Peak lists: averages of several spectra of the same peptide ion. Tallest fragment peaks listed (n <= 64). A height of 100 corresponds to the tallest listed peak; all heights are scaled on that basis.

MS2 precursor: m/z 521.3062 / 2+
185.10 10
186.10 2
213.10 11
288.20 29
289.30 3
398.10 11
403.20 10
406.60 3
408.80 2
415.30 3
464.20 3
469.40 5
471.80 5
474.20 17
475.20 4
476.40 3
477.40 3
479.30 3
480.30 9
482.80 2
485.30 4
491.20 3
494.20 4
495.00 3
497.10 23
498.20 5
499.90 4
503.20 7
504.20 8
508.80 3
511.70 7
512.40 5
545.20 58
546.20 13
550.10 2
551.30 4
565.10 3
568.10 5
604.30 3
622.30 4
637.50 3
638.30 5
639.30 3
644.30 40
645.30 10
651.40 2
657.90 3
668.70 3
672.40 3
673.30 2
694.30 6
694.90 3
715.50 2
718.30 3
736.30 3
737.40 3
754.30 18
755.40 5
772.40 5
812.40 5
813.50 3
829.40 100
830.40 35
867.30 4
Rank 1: VIGQVAADLR
Probability correct: 99%
Other contenders: -
Modifications: none; Calculated mass: 1040.5978 Da; Bond coverage: 7 of 9; Protein match: Large ribosomal subunit protein uL6 (rplF, P0AG55); Location: 140-149; Species: Escherichia coli; Stretches of unproven order: V1-I2, L9-R10
Interpreted peaks: 288.20: y2; 403.20: y3; 474.20: y4; 545.20: y5; 644.30: y6; 772.40: y7; 829.40: y8; 213.10: b2; 398.10: b4; 497.10: b5; 754.30: b8; 812.40: y8-NH3; 479.30: b5-H2O; 480.30: b5-NH3; 551.30: b6-NH3; 622.30: b7-NH3; 736.30: b8-H2O; 185.10: a2; 475.20: y4 13C; 498.20: b5 13C; 546.20: y5 13C; 645.30: y6 13C; 830.40: y8 13C

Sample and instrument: The sample was sourced from Escherichia coli. Fragmented by CID. The fragment scans are low resolution (about ±0.5 m/z).